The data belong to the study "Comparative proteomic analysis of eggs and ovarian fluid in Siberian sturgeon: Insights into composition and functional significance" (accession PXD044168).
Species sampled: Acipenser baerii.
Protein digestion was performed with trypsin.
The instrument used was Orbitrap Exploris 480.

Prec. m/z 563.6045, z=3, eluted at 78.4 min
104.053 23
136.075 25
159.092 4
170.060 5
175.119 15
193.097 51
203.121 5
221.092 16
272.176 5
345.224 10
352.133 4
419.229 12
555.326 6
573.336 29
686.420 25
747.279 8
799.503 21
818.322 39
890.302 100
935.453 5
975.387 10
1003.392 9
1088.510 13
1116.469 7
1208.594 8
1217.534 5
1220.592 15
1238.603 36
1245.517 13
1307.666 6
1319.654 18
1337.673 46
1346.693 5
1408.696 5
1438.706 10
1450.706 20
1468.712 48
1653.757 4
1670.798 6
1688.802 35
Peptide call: GYMVGSAADLLEVGLR and a calcium ion in place of two protons (+37.947 Da), position not fixed by the fragments
Match probability: 90%
Ions assigned: 890.302 b9 | 193.097 a2 | 1468.712 y14 | 1337.673 y13 | 1238.603 y12 | 1688.802 p | 573.336 y5 | 686.420 y6 | 136.075 imm(Y) | 104.053 imm(M) | 799.503 y7 | 1450.706 y14-H2O | 1319.654 y13-H2O | 221.092 b2 | 1220.592 y12-H2O | 175.119 y1 | 1245.517 b12 | 975.387 a10 | 345.224 y3 | 1003.392 b10 | 1116.469 b11 | 555.326 y5-H2O | 935.453 y8-NH3 | 352.133 b3